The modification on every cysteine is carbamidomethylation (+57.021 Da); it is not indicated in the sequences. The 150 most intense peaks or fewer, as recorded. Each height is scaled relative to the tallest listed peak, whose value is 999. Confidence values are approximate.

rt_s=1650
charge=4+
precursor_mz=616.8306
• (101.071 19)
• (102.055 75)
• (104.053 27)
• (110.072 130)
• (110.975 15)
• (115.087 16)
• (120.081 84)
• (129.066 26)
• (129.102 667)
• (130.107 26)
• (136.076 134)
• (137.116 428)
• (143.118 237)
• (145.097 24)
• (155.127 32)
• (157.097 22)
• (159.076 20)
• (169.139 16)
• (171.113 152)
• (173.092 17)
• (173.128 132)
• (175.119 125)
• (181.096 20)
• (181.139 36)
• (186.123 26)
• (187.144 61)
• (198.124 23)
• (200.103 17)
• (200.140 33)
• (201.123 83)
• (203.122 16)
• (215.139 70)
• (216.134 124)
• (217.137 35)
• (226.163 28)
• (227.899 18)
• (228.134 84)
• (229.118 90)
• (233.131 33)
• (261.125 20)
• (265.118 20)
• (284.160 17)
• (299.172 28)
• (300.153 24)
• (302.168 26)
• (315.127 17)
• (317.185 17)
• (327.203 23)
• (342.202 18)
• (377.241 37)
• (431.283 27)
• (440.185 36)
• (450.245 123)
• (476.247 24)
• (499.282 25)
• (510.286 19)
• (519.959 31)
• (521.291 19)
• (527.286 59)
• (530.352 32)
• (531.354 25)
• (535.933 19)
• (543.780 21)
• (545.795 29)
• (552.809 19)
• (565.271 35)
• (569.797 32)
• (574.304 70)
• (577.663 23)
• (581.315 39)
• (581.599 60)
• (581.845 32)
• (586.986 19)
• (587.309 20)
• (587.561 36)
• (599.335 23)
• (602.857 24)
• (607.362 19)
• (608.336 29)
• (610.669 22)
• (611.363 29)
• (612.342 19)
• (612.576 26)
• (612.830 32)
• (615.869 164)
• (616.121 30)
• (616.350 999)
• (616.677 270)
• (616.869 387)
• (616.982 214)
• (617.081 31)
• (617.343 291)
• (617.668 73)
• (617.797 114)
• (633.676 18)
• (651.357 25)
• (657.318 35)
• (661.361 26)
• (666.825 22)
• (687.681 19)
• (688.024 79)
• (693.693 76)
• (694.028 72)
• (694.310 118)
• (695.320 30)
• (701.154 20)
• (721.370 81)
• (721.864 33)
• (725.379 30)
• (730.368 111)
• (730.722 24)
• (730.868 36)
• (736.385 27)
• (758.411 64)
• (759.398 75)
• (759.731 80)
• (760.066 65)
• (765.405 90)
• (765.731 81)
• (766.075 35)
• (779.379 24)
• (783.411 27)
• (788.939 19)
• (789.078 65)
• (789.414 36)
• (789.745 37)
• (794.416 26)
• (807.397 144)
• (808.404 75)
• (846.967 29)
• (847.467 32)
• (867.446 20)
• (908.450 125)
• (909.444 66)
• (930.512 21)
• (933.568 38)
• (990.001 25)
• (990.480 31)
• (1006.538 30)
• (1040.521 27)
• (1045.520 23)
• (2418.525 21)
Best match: VASKTYNLKKGQTHTLEDFQR
P(correct): 0.99
Other contenders: -
Modified residues: none | Elemental formula: C108H174N32O34 | Calculated monoisotopic mass: 2463.2870 Da | Precursor mass error: +2.5 ppm | Protein match: 3-hydroxyacyl-CoA dehydrogenase type-2 (HSD17B10, Q99714) | Protein positions: 96-116 | Protein's organism: Homo sapiens | Neutral mass: 2463.293 Da | Stretches of unproven order: T5-L8, K10-T13
Peaks accounted for:
101.07: immonium Q
102.06: immonium E
110.07: immonium H
120.08: immonium F
136.08: immonium Y
143.12: a2
171.11: b2
175.12: y1
450.25: y3
565.27: y4
574.30: y19 4+
612.58: parent-NH3 4+
612.83: parent-NH3 4+ M+1
651.36: b12-NH3 2+
657.32: y11-H2O 2+
693.69: y17 3+
694.03: y17 3+ M+1
694.31: y5
695.32: y5 M+1
721.37: b19 3+
730.37: y12 2+
730.87: y12 2+ M+1
736.39: y18 3+
765.41: y19 3+
789.08: y20 3+
789.41: y20 3+ M+1
789.75: y20 3+ M+2
794.42: y13 2+
807.40: y6
808.40: y6 M+1
908.45: y7
1045.52: y8

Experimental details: The sample under study is from Homo sapiens. MS/MS fragmentation: HCD.